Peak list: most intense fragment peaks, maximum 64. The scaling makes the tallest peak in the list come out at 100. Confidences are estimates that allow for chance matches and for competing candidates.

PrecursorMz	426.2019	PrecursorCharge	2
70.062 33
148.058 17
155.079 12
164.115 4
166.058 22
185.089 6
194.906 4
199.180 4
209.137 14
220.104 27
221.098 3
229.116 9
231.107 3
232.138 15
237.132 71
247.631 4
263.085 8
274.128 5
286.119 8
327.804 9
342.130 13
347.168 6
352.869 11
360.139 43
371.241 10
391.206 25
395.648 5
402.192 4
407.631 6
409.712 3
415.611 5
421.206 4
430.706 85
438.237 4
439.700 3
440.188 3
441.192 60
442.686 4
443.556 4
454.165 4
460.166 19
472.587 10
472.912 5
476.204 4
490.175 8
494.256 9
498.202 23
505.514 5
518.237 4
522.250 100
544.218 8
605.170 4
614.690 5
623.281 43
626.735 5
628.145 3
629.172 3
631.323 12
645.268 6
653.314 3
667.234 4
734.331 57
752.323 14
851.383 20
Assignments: 232.138 y2 +GR, 347.168 y3 +D, 476.204 y4 +E, 623.281 y5 +F, 752.323 y6 +E, 229.116 b2 +VE, 851.383 precursor
Likeliest peptide: VEFEDGR (strong)
Mods: none
Calculated monoisotopic mass: 850.3821 Da
Precursor mass error: +8.4 ppm
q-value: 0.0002
Stretches of unproven order: G6-R7

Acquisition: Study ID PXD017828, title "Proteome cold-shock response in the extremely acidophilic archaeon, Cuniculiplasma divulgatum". The analysed material came from Cuniculiplasma divulgatum. Protease for the digest: trypsin.